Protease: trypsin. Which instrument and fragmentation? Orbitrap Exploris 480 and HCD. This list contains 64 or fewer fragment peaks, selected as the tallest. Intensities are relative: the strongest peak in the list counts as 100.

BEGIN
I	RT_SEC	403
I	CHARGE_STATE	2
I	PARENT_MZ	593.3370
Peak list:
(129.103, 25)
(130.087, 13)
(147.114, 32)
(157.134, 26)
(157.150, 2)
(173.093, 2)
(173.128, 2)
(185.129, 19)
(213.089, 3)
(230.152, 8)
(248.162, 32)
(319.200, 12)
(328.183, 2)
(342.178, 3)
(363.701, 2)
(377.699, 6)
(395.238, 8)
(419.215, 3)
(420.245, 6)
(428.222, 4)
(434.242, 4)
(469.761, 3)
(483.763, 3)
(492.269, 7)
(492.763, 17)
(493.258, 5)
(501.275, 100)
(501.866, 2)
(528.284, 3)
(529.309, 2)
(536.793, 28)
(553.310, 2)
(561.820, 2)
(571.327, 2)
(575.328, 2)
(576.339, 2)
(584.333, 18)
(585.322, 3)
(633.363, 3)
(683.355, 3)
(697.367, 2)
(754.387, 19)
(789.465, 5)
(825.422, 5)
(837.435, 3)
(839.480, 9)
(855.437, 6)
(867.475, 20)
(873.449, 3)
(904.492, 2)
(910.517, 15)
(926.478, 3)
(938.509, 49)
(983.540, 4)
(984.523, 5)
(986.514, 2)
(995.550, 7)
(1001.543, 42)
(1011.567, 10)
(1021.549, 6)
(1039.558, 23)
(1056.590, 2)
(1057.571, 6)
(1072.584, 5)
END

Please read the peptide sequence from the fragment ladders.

Precursor record: m/z 593.3370 | charge 2+ | neutral mass 1184.659 Da.

y series read C-terminus first; origin at water plus a proton (19.018):
y1 147.114: +128.096 = K
y2 248.162: +101.048 = T
y3 319.200: +71.038 = A
y 576.339: +257.139 = possibly E + K, or R + T
y 633.363: +57.024 = G
y 789.465: +156.102 = R
y 904.492: +115.027 = D
y 1001.543: +97.051 = P
y 1072.584: +71.041 = A
From the final y ion to the whole peptide (MH+): 113.08 = L/I

b fragments, read from the N-terminus, starting with one proton (1.007):
b2 185.129: +184.122 = possibly A + L/I
b 553.310: +368.181 = an unread stretch
b 697.367: +144.057 = possibly G + S
b 754.387: +57.020 = G
b 867.475: +113.088 = L/I
b 938.509: +71.034 = A
b 1039.558: +101.049 = T
The gap from the last b ion to the whole peptide (MH+, less water) is 128.10, which corresponds to K

From b 697.367, y 576.339 and the neutral mass: 87.03 = S

Matched to LAPDRGSGLATK, 1184.651 Da calc. Caveat: nothing in these steps tells L from I.

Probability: 99%
Explained peaks: 129.103 y1-H2O; 130.087 y1-NH3; 147.114 y1; 157.134 a2; 173.093 internal AT; 185.129 b2; 213.089 internal PD; 230.152 y2-H2O; 248.162 y2; 319.200 y3; 377.699 b8++; 395.238 y8++; 434.242 b9++; 469.761 b10++; 492.269 y10-H2O++; 492.763 y10-NH3++; 501.275 y10++; 528.284 y11-NH3++; 536.793 y11++; 553.310 b5; 576.339 y6; 584.333 precursor-H2O++; 633.363 y7; 697.367 b7; 754.387 b8; 789.465 y8; 839.480 a9; 867.475 b9; 904.492 y9; 910.517 a10; 938.509 b10; 983.540 y10-H2O; 984.523 y10-NH3; 1001.543 y10; 1011.567 a11; 1021.549 b11-H2O; 1039.558 b11; 1072.584 y11